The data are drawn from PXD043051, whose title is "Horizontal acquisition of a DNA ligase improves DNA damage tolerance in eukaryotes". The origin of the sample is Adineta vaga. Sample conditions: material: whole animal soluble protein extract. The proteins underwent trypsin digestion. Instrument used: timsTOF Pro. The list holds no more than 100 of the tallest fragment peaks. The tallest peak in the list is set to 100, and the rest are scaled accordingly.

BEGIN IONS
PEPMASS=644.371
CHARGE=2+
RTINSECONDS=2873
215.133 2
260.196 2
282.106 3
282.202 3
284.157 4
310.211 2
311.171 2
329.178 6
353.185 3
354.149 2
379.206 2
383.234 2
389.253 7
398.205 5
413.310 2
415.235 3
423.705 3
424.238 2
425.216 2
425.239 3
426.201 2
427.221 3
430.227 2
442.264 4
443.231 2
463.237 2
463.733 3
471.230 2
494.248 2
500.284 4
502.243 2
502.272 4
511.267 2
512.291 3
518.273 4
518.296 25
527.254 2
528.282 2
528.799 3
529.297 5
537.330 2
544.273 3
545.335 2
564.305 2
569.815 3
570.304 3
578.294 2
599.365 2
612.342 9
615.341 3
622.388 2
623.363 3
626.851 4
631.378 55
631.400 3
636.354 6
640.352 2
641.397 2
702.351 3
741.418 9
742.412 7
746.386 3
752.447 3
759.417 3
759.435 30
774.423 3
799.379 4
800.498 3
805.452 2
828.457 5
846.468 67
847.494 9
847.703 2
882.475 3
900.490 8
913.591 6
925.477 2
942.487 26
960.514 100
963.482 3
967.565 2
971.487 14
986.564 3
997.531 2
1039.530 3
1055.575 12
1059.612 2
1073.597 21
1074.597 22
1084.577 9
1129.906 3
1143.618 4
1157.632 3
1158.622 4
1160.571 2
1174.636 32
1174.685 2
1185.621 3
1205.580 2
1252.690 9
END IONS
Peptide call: ITLNSQIETLR (99%)
Share of listed intensity explained: 62%
Cleavages seen: 8 of 10
Neutral mass: 1286.727 Da
Labelled peaks: y8 at 960.514, y7 at 846.468, y5 at 631.378, y10 at 1174.636, y6 at 759.435, y8-H2O at 942.487, y4 at 518.296, y9 isotope at 1074.597, y9 at 1073.597, y9-H2O at 1055.575, y6-H2O at 741.418, y3 at 389.253, y6-NH3 at 742.412, y7-H2O at 828.457, b5 at 529.297, y4-H2O at 500.284, b4 at 442.264, y10-NH3 at 1157.632, b4-NH3 at 425.239, b3-H2O at 310.211